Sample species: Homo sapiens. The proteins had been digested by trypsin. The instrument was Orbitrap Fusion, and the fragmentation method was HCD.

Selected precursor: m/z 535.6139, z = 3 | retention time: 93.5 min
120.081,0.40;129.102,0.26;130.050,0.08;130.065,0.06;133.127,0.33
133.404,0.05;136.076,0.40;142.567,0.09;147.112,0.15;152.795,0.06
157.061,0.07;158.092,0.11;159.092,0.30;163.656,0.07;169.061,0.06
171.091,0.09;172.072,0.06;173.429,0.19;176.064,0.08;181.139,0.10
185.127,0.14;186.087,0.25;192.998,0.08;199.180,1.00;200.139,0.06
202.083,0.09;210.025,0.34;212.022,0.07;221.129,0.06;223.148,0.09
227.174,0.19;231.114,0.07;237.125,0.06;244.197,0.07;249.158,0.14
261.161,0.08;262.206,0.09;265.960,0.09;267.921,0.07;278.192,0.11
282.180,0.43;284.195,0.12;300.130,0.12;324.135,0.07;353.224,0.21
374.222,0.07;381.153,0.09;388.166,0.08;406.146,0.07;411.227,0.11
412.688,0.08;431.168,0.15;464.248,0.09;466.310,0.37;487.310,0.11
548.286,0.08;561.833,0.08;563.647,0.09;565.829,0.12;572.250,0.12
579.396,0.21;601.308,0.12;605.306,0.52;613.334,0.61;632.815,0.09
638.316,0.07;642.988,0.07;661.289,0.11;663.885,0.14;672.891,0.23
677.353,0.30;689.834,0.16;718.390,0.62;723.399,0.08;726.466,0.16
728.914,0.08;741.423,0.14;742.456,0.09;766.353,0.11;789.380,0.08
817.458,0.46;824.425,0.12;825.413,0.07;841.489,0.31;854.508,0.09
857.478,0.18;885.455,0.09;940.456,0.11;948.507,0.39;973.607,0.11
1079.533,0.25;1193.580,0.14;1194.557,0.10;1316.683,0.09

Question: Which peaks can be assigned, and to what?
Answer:
| m/z | ion |
|---|---|
| 185.127 | y1 +R[+10.0083] |
| 282.180 | y2 +P |
| 411.227 | y3 +E |
| 548.286 | y4 +H |
| 605.306 | y5 +G |
| 718.390 | y6 +L |
| 817.458 | y7 +V |
| 948.507 | y8 +M |
| 1079.533 | y9 +M |
| 1193.580 | y10 +N |
| 632.815 | y11^2 +A |
| 689.834 | y12^2 +N |
| 227.174 | b2 +LI |
| 199.180 | a2 |
| 300.130 | int(NAN) |

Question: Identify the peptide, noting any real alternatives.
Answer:
  LINANMMVLGHEPR[+10.0083] [99%]

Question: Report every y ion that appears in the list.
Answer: y1, y2, y3, y4, y5, y6, y7, y8, y9, y10, y11 and y12.